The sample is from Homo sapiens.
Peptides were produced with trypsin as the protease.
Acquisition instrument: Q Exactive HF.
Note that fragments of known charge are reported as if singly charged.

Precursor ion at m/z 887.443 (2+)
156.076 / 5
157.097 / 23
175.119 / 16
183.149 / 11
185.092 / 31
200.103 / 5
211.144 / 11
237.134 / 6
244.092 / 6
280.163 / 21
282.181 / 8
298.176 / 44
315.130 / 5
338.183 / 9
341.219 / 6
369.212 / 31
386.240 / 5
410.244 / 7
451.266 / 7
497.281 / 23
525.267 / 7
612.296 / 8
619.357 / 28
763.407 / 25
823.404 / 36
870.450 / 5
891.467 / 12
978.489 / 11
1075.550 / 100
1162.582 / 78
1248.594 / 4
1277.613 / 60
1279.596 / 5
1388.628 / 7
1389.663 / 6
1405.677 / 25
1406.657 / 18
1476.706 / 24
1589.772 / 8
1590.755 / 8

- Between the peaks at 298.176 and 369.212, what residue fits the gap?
  A residue mass of 71.037, that of alanine (A), matches the observed gap of 71.036.

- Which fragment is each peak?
  157.097: a2; 175.119: y1; 183.149: int(PL-CO); 185.092: b2; 200.103: int(AQ); 211.144: int(PL); 244.092: int(QD); 280.163: b3-H2O; 282.181: int(PLA); 298.176: b3; 315.130: int(AQD); 338.183: y2; 341.219: a4; 369.212: b4; 451.266: y3; 525.267: int(PLAQD); 612.296: b6; 619.357: y5; 763.407: y7; 891.467: y8; 978.489: y9; 1075.550: y10; 1162.582: y11; 1277.613: y12; 1388.628: y13-NH3; 1405.677: y13; 1476.706: y14; 1589.772: y15

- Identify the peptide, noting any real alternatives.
  SPLAQDSPSQGSPALYR (confidence 99%)